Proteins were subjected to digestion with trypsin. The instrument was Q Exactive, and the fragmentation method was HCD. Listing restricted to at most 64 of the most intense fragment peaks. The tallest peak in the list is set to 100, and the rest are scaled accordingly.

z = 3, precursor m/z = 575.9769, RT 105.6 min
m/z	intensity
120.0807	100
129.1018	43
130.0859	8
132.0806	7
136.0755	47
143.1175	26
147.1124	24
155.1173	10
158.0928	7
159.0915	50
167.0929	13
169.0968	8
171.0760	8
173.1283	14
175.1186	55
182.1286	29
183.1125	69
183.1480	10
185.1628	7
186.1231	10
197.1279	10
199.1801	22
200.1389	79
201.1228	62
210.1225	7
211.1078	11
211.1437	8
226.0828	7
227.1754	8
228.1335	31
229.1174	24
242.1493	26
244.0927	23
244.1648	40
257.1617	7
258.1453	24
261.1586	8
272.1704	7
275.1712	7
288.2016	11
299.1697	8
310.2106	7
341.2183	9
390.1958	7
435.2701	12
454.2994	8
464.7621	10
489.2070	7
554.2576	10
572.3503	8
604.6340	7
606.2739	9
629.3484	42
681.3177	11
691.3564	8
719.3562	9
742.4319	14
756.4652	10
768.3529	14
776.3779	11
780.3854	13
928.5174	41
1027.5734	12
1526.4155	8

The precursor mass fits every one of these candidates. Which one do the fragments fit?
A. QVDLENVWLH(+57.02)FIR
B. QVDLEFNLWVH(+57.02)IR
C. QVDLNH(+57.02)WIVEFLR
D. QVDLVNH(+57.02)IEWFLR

A, peptide QVDLENVWLH(+57.02)FIR.

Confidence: 90%
Marked peaks: 120.08 is imm(F), 158.09 is y1-NH3, 159.09 is imm(W), 175.12 is y1, 200.14 is a2, 201.12 is internal DL-CO, 210.12 is b2-H2O, 211.11 is b2-NH3, 226.08 is internal EN-H2O, 228.13 is b2, 229.12 is internal DL, 244.09 is internal EN, 261.16 is internal FI, 288.20 is y2, 435.27 is y3, 464.76 is y6++, 629.35 is y4, 681.32 is b6-H2O, 742.43 is y5, 780.39 is b7-H2O, 928.52 is y6, 1027.57 is y7